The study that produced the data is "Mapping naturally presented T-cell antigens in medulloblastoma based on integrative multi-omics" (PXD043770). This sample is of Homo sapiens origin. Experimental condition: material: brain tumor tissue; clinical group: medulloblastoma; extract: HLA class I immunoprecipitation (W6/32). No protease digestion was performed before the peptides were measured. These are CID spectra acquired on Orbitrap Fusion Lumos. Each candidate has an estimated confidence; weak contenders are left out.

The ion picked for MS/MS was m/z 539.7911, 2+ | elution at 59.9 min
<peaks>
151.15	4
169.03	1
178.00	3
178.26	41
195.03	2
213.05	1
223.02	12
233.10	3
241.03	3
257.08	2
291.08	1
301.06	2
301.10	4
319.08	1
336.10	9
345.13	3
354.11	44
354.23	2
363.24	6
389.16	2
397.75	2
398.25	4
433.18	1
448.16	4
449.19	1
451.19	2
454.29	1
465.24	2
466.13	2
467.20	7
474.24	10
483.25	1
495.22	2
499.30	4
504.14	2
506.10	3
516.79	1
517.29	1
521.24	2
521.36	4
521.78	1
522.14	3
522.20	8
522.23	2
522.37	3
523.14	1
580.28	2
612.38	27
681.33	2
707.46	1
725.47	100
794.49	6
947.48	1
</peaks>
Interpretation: IQRTILM[Oxidation]MG, 0.55; alternatively IQRTILMM[Oxidation]G, 0.45
Source protein: Elongation factor 2 (EEF2, P13639); Residues: 447-455; Protein's organism: Homo sapiens; Measured neutral mass: 1077.568 Da
Assigned peaks (first sequence):
b6 725.47
y3 354.11
b5 612.38
y8-18^2 474.24
y3-18 336.10
y4 467.20
b6^2 363.24
b4 499.30
b3 398.25
y6 681.33
y5 580.28
b6-18^2 354.23
y4-18 449.19
b6-18 707.46
y8-18 947.48
y8^2 483.25